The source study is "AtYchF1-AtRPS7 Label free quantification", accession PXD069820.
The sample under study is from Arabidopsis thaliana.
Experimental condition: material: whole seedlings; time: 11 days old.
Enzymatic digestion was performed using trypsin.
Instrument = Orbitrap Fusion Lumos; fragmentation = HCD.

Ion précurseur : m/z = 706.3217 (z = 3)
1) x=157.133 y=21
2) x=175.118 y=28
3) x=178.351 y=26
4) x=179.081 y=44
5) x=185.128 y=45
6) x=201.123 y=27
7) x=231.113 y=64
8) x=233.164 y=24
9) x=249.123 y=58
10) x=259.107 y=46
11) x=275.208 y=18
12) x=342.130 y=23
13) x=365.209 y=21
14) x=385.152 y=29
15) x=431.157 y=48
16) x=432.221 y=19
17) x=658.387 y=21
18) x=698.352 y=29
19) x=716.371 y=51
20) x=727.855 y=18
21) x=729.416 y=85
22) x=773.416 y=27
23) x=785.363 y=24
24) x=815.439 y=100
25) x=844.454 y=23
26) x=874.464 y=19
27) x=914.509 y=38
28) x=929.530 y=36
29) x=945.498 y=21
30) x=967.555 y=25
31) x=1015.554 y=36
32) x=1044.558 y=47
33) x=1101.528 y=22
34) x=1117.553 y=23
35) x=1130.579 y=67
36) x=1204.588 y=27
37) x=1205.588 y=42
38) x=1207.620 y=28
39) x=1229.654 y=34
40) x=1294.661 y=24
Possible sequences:
  EFGDVDC[Carbamidomethyl]SYDLSPEDLKK | probable
Formula: C91H137N21O35S | Share of listed intensity explained: 33% | Backbone bonds with an ion: 7 of 17 | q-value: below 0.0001 | Protein: D-3-phosphoglycerate dehydrogenase 2, chloroplastic (PGDH2, O04130) | Order not fixed by the main ion series: E1-V5, D6-C7, L11-S12, P13-L16
Matched peaks: 249.123 [a2], 259.107 [b2-H2O], 275.208 [y2], 342.130 [int PED], 365.209 [y6²⁺], 431.157 [b4-H2O], 729.416 [y6], 785.363 [y13²⁺], 929.530 [y8], 1044.558 [y9], 1207.620 [y10], 1294.661 [y11]